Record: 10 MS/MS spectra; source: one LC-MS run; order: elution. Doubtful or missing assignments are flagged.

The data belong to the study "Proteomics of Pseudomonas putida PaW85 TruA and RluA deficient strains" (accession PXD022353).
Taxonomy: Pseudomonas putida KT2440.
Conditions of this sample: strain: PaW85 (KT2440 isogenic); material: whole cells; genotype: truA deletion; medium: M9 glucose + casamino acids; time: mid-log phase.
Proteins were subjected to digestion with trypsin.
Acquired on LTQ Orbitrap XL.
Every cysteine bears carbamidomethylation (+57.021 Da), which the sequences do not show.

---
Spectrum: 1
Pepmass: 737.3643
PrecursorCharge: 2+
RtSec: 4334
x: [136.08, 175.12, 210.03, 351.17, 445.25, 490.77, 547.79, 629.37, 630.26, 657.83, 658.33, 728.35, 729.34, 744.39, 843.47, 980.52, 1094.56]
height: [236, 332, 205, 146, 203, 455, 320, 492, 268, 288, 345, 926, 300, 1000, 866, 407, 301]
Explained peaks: 175.12 y1, 445.25 y4, 629.37 y6, 744.39 y7, 843.47 y8, 980.52 y9, 490.77 y9++, 1094.56 y10, 547.79 y10++, 657.83 y12++, 630.26 b6, 728.35 precursor-NH3++, 136.08 Y immonium, 658.33 y12++ iso1
Proposed peptide: SAGYNHVDLAAAQR at M+1, 99%

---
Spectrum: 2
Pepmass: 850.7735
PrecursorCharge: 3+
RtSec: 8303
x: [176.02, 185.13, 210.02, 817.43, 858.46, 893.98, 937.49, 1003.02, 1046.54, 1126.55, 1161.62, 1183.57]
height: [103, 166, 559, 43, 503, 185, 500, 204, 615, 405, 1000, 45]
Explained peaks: 858.46 y14++, 893.98 y15++, 937.49 y16++, 1003.02 y17++, 1046.54 y18++, 1126.55 y19++, 185.13 b2
Proposed peptide: LALCSMSAPIEQEDRHQVIVPR at M+1, 90%

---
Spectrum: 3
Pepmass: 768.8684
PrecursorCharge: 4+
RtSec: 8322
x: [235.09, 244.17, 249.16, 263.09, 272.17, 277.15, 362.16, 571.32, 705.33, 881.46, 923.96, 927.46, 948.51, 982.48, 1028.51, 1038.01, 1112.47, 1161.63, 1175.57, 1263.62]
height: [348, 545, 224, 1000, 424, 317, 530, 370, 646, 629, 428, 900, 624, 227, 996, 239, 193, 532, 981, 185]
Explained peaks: 244.17 y2, 923.96 y15++, 1038.01 y17++, 705.33 b6, 1112.47 b9
Proposed peptide: QRAFSDYEDLDDNYQKRPSAWIEPK at M+1, 60%; or something else, 40%

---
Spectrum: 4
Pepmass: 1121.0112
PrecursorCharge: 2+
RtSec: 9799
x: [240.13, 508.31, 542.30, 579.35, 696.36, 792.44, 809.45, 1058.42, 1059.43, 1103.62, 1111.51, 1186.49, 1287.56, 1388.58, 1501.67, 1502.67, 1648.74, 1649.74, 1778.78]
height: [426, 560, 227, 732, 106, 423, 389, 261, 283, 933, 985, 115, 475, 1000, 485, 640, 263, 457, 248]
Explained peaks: 1058.42 y9, 1186.49 y10, 1287.56 y11, 1388.58 y12, 1501.67 y13, 1648.74 y14, 240.13 b2-H2O, 1111.51 precursor-NH3++, 1059.43 y9 iso1, 1502.67 y13 iso1, 1649.74 y14 iso1
Proposed peptide: EKGFEFLTTQGEMSQGMYR at M+2, 90%

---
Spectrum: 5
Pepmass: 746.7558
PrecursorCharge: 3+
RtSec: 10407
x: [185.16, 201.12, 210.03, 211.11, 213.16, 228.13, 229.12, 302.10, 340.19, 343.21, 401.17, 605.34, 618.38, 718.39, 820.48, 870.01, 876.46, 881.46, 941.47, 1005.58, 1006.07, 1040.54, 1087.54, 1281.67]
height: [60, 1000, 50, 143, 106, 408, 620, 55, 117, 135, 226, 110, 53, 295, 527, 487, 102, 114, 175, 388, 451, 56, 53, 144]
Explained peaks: 618.38 y12++, 820.48 y16++, 870.01 y17++, 1005.58 y20++, 229.12 b2, 401.17 b4, 211.11 b2-H2O, 201.12 a2, 185.16 int(VL-CO), 213.16 int(VL), 228.13 int(VGA), 302.10 int(EGD)
Proposed peptide: VEGDVVGAYLHGN[+0.9840]KIGAVVVLK, 45%; or something else, 55%

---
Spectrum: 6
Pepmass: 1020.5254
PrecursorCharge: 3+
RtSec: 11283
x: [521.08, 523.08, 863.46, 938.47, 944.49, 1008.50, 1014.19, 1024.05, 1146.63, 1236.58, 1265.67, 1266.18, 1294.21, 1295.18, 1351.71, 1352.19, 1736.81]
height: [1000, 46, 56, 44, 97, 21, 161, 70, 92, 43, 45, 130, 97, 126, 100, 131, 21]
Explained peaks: 1024.05 y20++, 1265.67 y25++, 1294.21 y26++, 1351.71 y27++, 1014.19 precursor-H2O+++, 1266.18 y25++ iso1
Proposed peptide: EVQDGPAAMIGLRPGDVISHLNNQAIGSAK at M+1, 30%; or EVQDGPAAMIGLRPGDVISHLNNQAVASAK at M+1, 10%; or EVQ[+0.9840]DGPAAMIGLRPGDVISHLNNQAIGSAK, 10%; or something else, 50%

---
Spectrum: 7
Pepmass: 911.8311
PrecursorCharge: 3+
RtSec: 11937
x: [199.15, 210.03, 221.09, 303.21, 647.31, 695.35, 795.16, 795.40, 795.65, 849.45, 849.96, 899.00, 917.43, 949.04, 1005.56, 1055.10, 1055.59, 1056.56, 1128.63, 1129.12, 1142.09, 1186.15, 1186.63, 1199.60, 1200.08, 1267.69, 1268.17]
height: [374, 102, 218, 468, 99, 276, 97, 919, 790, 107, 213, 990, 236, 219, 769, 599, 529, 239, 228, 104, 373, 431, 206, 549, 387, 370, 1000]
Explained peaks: 303.21 y2, 899.00 y16++, 1005.56 y18++, 1055.10 y19++, 1128.63 y20++, 1186.15 y21++, 1267.69 y22++, 199.15 b2
Proposed peptide: VVYDFVNVVNGEANLQQALIKDKR at M+1, 90%

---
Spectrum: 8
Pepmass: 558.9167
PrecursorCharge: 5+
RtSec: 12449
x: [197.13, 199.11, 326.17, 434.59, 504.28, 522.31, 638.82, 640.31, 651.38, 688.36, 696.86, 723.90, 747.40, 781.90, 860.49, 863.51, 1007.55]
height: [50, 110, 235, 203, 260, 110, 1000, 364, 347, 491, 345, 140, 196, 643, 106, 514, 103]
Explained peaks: 863.51 y7, 651.38 y11++, 434.59 y11+++, 1007.55 b8, 504.28 b8++, 638.82 b11++, 688.36 b12++, 197.13 int(PV), 326.17 int(PVE)
Proposed peptide: LRDILHMQPGDVIPVELPEHLVLR at M+1, 60%; or something else, 40%

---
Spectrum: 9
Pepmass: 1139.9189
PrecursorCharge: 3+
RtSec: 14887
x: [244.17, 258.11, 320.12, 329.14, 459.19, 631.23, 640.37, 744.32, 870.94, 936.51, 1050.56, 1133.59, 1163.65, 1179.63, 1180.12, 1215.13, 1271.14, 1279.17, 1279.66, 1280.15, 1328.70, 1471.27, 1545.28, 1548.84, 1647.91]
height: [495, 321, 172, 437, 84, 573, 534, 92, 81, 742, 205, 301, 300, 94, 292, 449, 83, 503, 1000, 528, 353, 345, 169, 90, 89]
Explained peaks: 244.17 y2, 640.37 y6, 936.51 y10, 1050.56 y11, 1163.65 y12, 1548.84 y15, 1647.91 y16, 1179.63 y22++, 1215.13 y23++, 1279.17 y24++, 1328.70 y25++, 1471.27 y28++, 258.11 b2, 329.14 b3, 459.19 b4-NH3, 631.23 b6-NH3, 744.32 b7-NH3, 1133.59 precursor-H2O+++, 320.12 int(FGD), 1180.12 y22++ iso1
Proposed peptide: QEAFGDLVQASFYEAIVEQKLNPAGAPAVEPK at M+1, 90%

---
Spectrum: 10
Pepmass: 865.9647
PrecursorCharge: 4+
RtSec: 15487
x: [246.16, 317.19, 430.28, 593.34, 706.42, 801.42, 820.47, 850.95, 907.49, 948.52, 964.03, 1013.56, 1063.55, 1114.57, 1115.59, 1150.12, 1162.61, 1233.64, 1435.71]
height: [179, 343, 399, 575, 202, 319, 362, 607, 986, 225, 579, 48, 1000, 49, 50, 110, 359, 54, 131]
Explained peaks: 246.16 y2, 317.19 y3, 430.28 y4, 593.34 y5, 706.42 y6, 820.47 y7, 948.52 y8, 1063.55 y9, 1162.61 y10, 1233.64 y11, 1435.71 y13, 801.42 b15++, 850.95 b16++, 907.49 b17++, 964.03 b18++, 1013.56 b19++, 1150.12 b22++
Proposed peptide: TKDLLNKLN[+0.9840]GMGLSDVLIVSDAVDQNLYLAAR, 70%; or TKDLLN[+0.9840]KLNGMGLSDVLIVSDAVDQNLYLAAR, 15%; or something else, 15%
These differ only in where the modification sits.